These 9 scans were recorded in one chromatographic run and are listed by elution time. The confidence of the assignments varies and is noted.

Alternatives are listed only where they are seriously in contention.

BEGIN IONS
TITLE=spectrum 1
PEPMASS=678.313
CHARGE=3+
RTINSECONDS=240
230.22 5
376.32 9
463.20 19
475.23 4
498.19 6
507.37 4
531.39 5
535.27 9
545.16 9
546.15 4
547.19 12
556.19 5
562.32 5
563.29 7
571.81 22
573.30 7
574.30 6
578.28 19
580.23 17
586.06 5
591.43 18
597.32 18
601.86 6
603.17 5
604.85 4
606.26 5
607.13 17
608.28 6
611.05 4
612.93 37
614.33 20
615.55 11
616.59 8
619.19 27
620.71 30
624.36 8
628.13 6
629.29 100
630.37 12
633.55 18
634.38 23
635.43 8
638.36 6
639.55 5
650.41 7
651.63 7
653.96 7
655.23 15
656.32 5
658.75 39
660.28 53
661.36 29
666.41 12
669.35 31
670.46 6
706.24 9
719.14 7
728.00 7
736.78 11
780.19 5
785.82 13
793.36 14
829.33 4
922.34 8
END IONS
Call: (+229.16)-SHSSSASS(+79.97)AESQDSK(+229.16)
Conf.: 0.45
Runners-up: (+229.16)-SHSSSAS(+79.97)SAESQDSK(+229.16) (confidence 0.30); (+229.16)-SHSSS(+79.97)ASSAESQDSK(+229.16) (confidence 0.10); (+229.16)-SHS(+79.97)SSASSAESQDSK(+229.16) (confidence 0.05)
Precursor neutral mass: 2031.917 Da
Interpreted peaks (top candidate):
| m/z | ion |
|---|---|
| 376.32 | y(1) |
| 463.20 | y(2) |
| 507.37 | b(9)-H3PO4^2 |
| 547.19 | b(9)-H2O^2 |
| 556.19 | b(9)^2 |
| 571.81 | b(10)-H3PO4^2 or y(8)-H2O^2 |
| 578.28 | y(3) |
| 620.71 | b(10)^2 |
| 624.36 | y(9)^2 |
| 655.23 | b(11)-H2O^2 |
| 660.28 | y(10)^2 |
| 706.24 | y(4) |
| 736.78 | b(13)-H3PO4^2 |
| 785.82 | b(13)^2 |
| 793.36 | y(5) |
| 829.33 | b(14)^2 |
| 922.34 | y(6) |

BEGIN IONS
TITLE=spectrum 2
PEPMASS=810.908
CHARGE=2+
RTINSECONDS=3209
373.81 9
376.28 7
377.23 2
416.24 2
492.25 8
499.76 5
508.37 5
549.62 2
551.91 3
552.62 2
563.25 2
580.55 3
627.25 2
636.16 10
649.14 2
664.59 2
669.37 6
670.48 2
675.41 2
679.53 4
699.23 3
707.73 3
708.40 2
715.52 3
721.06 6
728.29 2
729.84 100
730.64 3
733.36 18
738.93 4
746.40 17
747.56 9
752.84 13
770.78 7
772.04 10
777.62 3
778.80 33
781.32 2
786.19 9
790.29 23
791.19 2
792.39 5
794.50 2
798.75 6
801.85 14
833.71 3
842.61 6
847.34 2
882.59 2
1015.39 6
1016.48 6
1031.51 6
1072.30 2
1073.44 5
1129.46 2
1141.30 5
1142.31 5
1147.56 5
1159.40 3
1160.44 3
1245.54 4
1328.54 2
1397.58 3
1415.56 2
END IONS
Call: (+229.16)-GEFSAS(+79.97)PM(+15.99)LK(+229.16)
Conf.: 0.95
Chemical formula: C63[13C]8H116N13[15N]2O23PS
Backbone bonds with an ion: 5 of 9
Precursor neutral mass: 1619.801 Da
Residues the ladder does not order: G1-E2, F3-A5, M8-L9
Interpreted peaks:
| m/z | ion |
|---|---|
| 376.28 | y(1) |
| 377.23 | y(1)+i |
| 416.24 | b(2) |
| 636.16 | y(3) |
| 721.06 | b(5) |
| 733.36 | y(4) |
| 790.29 | b(6)-H3PO4 |
| 791.19 | b(6)-H3PO4+i |
| 801.85 | prec-H2O^2 |
| 1147.56 | b(9)-H3PO4 |
| 1245.54 | b(9) |

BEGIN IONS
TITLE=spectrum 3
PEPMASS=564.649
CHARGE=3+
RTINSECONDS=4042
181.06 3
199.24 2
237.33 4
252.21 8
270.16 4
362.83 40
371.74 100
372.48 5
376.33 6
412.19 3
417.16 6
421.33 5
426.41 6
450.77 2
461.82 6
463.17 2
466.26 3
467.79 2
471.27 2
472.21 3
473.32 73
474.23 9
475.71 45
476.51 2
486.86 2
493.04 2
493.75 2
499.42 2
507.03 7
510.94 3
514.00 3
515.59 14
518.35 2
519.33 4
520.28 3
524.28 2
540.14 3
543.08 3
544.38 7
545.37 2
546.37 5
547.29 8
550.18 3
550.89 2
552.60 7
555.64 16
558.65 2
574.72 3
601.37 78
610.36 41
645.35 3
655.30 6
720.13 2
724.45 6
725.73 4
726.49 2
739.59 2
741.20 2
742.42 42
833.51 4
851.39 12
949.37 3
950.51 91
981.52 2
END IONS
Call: (+229.16)-T(+79.97)PETLVPTAPK(+229.16)
Conf.: 0.65
Runners-up: (+229.16)-TPET(+79.97)LVPTAPK(+229.16) (confidence 0.30)
Precursor neutral mass: 1690.925 Da
Interpreted peaks (top candidate):
| m/z | ion |
|---|---|
| 362.83 | y(5)-H2O^2 |
| 371.74 | y(5)^2 |
| 376.33 | y(1) |
| 417.16 | b(5)-H2O^2 |
| 421.33 | y(6)^2 |
| 473.32 | y(2) |
| 474.23 | y(2)+i |
| 475.71 | b(6)^2 |
| 515.59 | b(7)-H2O^2 |
| 544.38 | y(3) |
| 545.37 | y(3)+i |
| 601.37 | b(9)-H2O^2 |
| 610.36 | b(9)^2 |
| 645.35 | y(4) |
| 724.45 | y(5)-H2O |
| 742.42 | y(5) |
| 851.39 | b(5) |
| 950.51 | b(6) |

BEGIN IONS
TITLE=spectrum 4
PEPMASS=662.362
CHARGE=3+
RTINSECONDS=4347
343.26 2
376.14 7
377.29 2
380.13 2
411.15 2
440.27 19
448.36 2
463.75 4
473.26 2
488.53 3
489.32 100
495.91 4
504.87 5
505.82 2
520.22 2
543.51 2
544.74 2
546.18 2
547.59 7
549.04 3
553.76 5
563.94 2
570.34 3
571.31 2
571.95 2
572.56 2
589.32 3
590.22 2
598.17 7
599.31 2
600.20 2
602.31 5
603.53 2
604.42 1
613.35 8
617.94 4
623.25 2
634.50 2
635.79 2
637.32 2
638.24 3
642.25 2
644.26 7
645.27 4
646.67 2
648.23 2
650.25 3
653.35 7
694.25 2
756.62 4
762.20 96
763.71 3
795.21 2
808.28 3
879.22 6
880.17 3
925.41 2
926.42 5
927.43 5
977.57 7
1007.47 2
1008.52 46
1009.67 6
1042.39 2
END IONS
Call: (+229.16)-APVTPLAEPPT(+79.97)PEK(+229.16)
Conf.: 0.99
Chemical formula: C82[13C]8H148N17[15N]2O28P
Backbone bonds with an ion: 5 of 13
Precursor neutral mass: 1984.064 Da
Residues the ladder does not order: A1-T4, P5-L6, A7-E8, P9-T11, P12-E13
Interpreted peaks:
| m/z | ion |
|---|---|
| 376.14 | y(1) |
| 377.29 | y(1)+i |
| 440.27 | b(7)^2 or y(6)-H3PO4^2 |
| 489.32 | y(6)^2 |
| 589.32 | y(8)^2 |
| 598.17 | b(4) |
| 599.31 | b(4)+i |
| 602.31 | y(3) |
| 694.25 | y(10)^2 |
| 808.28 | b(6) |
| 1008.52 | b(8) |
| 1009.67 | b(8)+i |

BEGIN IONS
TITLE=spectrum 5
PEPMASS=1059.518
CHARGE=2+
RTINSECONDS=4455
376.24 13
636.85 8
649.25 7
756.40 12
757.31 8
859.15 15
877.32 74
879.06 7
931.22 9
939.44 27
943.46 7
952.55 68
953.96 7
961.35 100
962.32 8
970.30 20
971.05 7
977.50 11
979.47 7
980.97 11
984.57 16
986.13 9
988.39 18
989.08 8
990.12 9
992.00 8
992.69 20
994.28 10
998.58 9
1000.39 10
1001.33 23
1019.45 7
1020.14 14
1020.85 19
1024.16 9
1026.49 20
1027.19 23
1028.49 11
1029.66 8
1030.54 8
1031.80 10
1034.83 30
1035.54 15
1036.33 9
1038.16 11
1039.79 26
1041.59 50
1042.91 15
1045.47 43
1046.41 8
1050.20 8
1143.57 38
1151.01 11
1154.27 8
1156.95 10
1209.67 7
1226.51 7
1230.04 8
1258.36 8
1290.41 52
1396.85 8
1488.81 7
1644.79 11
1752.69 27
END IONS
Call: (+229.16)-YNVS(+79.97)TTPYLQS(+79.97)VK(+229.16)
Conf.: 0.45
Runners-up: (+229.16)-YNVSTT(+79.97)PYLQS(+79.97)VK(+229.16) (confidence 0.30); (+229.16)-YNVST(+79.97)TPYLQS(+79.97)VK(+229.16) (confidence 0.10)
Precursor neutral mass: 2117.021 Da
Interpreted peaks (top candidate):
| m/z | ion |
|---|---|
| 376.24 | y(1) |
| 756.40 | b(4)-NH3 |
| 877.32 | b(6)-H3PO4 |
| 1028.49 | y(6)-H2O |
| 1029.66 | y(6)-H2O+i |
| 1045.47 | y(7)-H3PO4 |
| 1143.57 | y(7) |
| 1226.51 | y(8)-H2O |
| 1644.79 | b(12)-H3PO4 |

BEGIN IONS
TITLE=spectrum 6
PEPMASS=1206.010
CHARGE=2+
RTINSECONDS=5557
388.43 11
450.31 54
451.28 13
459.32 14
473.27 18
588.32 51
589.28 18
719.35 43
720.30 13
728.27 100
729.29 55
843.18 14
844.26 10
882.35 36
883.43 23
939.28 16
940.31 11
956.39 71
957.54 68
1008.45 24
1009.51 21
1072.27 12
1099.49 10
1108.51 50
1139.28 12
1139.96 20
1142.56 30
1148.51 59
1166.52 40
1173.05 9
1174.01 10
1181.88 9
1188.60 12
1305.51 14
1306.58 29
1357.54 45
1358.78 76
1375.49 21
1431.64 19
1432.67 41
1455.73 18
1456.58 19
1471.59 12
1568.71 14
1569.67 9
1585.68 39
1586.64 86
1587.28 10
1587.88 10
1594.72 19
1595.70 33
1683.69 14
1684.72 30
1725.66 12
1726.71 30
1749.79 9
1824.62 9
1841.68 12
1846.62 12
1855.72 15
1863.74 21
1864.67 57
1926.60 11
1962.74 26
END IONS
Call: (+229.16)-SAAEMYGS(+79.97)SFDLDYDFQR
Conf.: 0.65
Runners-up: (+229.16)-SAAEMYGSS(+79.97)FDLDYDFQR (confidence 0.30)
Precursor neutral mass: 2410.005 Da
Interpreted peaks (top candidate):
| m/z | ion |
|---|---|
| 450.31 | y(3) |
| 451.28 | y(3)+i |
| 459.32 | b(3) |
| 588.32 | b(4) |
| 589.28 | b(4)+i |
| 719.35 | b(5) |
| 720.30 | b(5)+i |
| 728.27 | y(5) |
| 729.29 | y(5)+i |
| 882.35 | b(6) |
| 883.43 | b(6)+i |
| 939.28 | b(7) |
| 940.31 | b(7)+i |
| 956.39 | y(7) |
| 1008.45 | b(8)-H3PO4 |
| 1305.51 | y(10) |
| 1357.54 | b(11)-H3PO4 |
| 1431.64 | y(12)-H3PO4 |
| 1568.71 | b(12) |
| 1569.67 | b(12)+i |
| 1585.68 | b(13)-H3PO4 |
| 1594.72 | y(13)-H3PO4 |
| 1683.69 | b(13) |
| 1725.66 | y(14)-H3PO4 |
| 1846.62 | b(14) |
| 1863.74 | b(15)-H3PO4 |

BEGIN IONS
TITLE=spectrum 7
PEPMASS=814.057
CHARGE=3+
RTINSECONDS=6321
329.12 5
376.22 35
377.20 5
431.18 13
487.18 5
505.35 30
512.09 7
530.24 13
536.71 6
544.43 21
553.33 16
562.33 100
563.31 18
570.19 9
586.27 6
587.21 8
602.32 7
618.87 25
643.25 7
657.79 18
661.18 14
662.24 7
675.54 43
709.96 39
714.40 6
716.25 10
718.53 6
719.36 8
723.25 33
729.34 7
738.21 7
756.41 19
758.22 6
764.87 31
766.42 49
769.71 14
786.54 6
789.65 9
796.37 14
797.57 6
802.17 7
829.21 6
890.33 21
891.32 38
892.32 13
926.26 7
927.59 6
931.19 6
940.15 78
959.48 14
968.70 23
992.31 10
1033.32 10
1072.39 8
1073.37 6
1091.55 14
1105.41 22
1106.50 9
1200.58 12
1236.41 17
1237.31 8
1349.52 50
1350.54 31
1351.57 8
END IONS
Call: (+229.16)-S(+79.97)TSEDYLMISLDDVGEK(+229.16)
Conf.: 0.35
Runners-up: (+229.16)-STS(+79.97)EDYLMISLDDVGEK(+229.16) (confidence 0.35); (+229.16)-ST(+79.97)SEDYLMISLDDVGEK(+229.16) (confidence 0.25)
Precursor neutral mass: 2439.149 Da
Interpreted peaks (top candidate):
| m/z | ion |
|---|---|
| 376.22 | y(1) |
| 377.20 | y(1)+i |
| 505.35 | y(2) |
| 553.33 | b(7)^2 |
| 562.33 | y(3) |
| 563.31 | y(3)+i |
| 570.19 | b(8)-H3PO4^2 |
| 618.87 | b(8)^2 |
| 643.25 | y(4)-H2O |
| 675.54 | b(9)^2 |
| 709.96 | b(10)-H2O^2 |
| 766.42 | b(11)-H2O^2 |
| 829.21 | b(5) |
| 890.33 | b(13)^2 |
| 891.32 | y(6) |
| 892.32 | y(6)+i |
| 940.15 | b(14)^2 |
| 959.48 | b(15)-H2O^2 |
| 968.70 | b(15)^2 |
| 992.31 | b(6) |
| 1033.32 | b(16)^2 |
| 1091.55 | y(8) |
| 1105.41 | b(7) |
| 1106.50 | b(7)+i |
| 1236.41 | b(8) |
| 1237.31 | b(8)+i |
| 1349.52 | b(9) |
| 1350.54 | b(9)+i |

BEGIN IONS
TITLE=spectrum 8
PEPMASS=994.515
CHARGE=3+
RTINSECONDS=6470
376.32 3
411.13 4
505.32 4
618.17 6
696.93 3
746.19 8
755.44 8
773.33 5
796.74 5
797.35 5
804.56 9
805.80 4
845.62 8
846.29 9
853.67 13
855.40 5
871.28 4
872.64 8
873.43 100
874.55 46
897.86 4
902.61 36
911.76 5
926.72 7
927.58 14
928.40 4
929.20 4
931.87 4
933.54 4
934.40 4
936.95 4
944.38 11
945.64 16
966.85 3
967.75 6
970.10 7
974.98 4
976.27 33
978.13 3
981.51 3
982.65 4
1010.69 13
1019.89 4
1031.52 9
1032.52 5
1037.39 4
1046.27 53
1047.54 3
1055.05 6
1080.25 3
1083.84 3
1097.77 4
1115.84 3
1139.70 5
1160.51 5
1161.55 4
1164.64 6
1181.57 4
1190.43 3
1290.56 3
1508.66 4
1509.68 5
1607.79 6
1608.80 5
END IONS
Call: (+229.16)-T(+79.97)PPS(+79.97)VGPPSVTVVTLESAPSALEK(+229.16)
Conf.: 0.98
Chemical formula: C121[13C]8H217N27[15N]2O46P2
Backbone bonds with an ion: 10 of 23
Precursor neutral mass: 2980.523 Da
Residues the ladder does not order: P2-V5, G6-V12, T14-L15, P19-L22
Interpreted peaks:
| m/z | ion |
|---|---|
| 376.32 | y(1) |
| 411.13 | b(1) |
| 505.32 | y(2) |
| 746.19 | b(12)-H2O^2 or b(12)-NH3^2 |
| 773.33 | b(5)-H3PO4 |
| 804.56 | b(13)^2 |
| 846.29 | b(14)-H2O^2 or b(14)-NH3^2 |
| 871.28 | b(5) |
| 873.43 | y(6) |
| 874.55 | y(6)+i |
| 902.61 | b(15)-H2O^2 |
| 944.38 | y(7) |
| 976.27 | b(16)^2 |
| 1010.69 | b(17)-H2O^2 |
| 1031.52 | y(8) |
| 1032.52 | y(8)+i |
| 1046.27 | b(18)-H2O^2 |
| 1160.51 | y(9) |
| 1161.55 | y(9)+i |
| 1290.56 | b(10)-H2O |
| 1508.66 | b(12) |
| 1509.68 | b(13)-H3PO4 |
| 1607.79 | b(13) |
| 1608.80 | b(13)+i |

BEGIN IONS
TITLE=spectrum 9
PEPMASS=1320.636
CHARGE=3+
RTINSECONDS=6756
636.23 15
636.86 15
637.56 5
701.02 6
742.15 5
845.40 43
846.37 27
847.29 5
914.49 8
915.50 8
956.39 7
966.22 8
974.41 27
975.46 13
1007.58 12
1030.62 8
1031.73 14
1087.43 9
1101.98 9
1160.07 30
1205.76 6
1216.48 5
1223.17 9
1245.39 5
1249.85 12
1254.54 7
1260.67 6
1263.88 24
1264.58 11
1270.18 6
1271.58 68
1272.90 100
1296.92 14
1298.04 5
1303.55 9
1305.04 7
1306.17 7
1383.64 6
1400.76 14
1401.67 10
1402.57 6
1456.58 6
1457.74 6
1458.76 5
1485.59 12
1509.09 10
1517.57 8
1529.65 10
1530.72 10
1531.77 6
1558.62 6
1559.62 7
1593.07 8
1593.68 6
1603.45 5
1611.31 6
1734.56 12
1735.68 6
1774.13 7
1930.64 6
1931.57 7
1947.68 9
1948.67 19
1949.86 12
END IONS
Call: (+229.16)-ETINNLDTS(+79.97)SSDFTILQEIEEPSLEPENEK(+229.16)
Conf.: 0.20
Runners-up: (+229.16)-ETINNLDTSSS(+79.97)DFTILQEIEEPSLEPENEK(+229.16) (confidence 0.20); (+229.16)-ETINNLDT(+79.97)SSSDFTILQEIEEPSLEPENEK(+229.16) (confidence 0.15); (+229.16)-ETINNLDTSS(+79.97)SDFTILQEIEEPSLEPENEK(+229.16) (confidence 0.15)
Precursor neutral mass: 3958.886 Da
Interpreted peaks (top candidate):
| m/z | ion |
|---|---|
| 636.23 | y(9)^2 |
| 701.02 | y(10)^2 |
| 845.40 | y(5) |
| 846.37 | y(5)+i |
| 914.49 | b(6) |
| 956.39 | y(6)-H2O |
| 974.41 | y(6) |
| 975.46 | y(6)+i |
| 1087.43 | y(7) |
| 1216.48 | b(19)^2 |
| 1254.54 | y(9)-NH3 |
| 1271.58 | y(9) |
| 1383.64 | y(10)-NH3 |
| 1400.76 | y(10) |
| 1401.67 | y(10)+i |
| 1509.09 | b(25)-H3PO4^2 |
| 1529.65 | y(11) |
| 1530.72 | y(11)+i |
| 1947.68 | b(15) |

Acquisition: Sample from Homo sapiens. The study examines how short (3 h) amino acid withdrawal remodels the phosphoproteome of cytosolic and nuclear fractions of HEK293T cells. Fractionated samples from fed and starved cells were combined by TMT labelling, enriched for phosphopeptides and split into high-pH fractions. Experimental condition: strain: HEK293T; material: cells; extract: phosphopeptide enrichment (Fe-NTA); fraction: 5. The enzyme used for digestion was trypsin. Acquisition: CID on Orbitrap Fusion Lumos. Expect fragment mass errors of up to 0.5 m/z.